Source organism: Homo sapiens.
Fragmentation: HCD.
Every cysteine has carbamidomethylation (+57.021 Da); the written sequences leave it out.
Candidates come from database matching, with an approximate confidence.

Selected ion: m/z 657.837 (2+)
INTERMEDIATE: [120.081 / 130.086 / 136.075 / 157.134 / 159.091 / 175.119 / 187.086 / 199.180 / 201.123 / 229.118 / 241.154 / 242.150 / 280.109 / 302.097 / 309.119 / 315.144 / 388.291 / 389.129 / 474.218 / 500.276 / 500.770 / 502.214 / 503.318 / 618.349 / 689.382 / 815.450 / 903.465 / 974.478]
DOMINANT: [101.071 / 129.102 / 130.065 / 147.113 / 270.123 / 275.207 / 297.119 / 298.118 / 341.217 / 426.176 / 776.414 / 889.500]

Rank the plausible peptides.
[Gln->pyro-Glu]-QWQLSADDLKK (confidence 0.99)

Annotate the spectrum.
101.071: Imm-Q | 129.102: y1-H2O+ | 130.086: y1-NH3+ | 147.113: y1+ | 159.091: Imm-W | 201.123: int LS | 229.118: int DL | 242.150: int QL | 270.123: a2+ | 275.207: y2+ | 280.109: b2-H2O+ | 298.118: b2+ | 302.097: int ADD | 315.144: int WQ | 388.291: y3+ | 389.129: int SADD | 426.176: b3+ | 500.276: y9-H2O++ | 500.770: y9-NH3++ | 503.318: y4+ | 618.349: y5+ | 689.382: y6+ | 776.414: y7+ | 889.500: y8+